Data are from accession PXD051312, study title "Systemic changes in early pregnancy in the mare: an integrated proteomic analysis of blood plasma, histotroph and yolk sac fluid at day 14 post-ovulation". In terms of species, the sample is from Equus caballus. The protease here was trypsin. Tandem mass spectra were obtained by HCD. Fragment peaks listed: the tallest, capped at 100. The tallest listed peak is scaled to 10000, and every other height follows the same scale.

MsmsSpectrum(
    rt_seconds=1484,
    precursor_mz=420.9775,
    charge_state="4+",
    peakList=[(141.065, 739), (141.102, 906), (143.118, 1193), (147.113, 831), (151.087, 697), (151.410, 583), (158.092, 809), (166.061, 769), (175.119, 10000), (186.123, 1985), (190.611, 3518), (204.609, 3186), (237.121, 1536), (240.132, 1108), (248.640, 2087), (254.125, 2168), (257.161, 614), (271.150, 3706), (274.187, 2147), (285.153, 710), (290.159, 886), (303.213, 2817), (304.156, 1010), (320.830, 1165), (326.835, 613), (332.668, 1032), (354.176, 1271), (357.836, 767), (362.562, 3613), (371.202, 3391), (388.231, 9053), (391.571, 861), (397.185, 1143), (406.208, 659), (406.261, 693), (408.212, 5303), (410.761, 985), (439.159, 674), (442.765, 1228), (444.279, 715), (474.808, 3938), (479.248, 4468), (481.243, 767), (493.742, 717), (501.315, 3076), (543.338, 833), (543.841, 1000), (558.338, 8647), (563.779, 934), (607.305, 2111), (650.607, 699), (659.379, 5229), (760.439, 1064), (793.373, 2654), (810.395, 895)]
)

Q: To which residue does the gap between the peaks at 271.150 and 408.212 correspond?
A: The gap equals 137.062 and corresponds to histidine (H), which has a residue mass of 137.059.

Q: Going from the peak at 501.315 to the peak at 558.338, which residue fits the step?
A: Observed 57.023, residue mass 57.021, matched to glycine (G).

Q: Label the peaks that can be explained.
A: y1 at 175.12, y2 at 274.19, y3 at 388.23, y4 at 501.32, y5 at 558.34, y6 at 659.38, y7 at 760.44, b2 at 271.15, b3 at 408.21, b3²⁺ at 204.61, b4 at 479.25, b5 at 607.31, b5²⁺ at 304.16, b6²⁺ at 332.67, b7 at 793.37, b7²⁺ at 397.19, y1-NH3 at 158.09, y2-NH3 at 257.16, y3-NH3 at 371.20, b2-NH3 at 254.13

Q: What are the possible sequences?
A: NRHAQGEKTTGINVR (confident)

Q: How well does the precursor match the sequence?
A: We calculate m/z 420.9777, so the error is -0.4 ppm.

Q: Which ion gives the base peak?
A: The peak at m/z 175.119 is assigned to y1, which represents the last residue (R), charge 1+.

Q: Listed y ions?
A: y1, y2, y3, y4, y5, y6 and y7.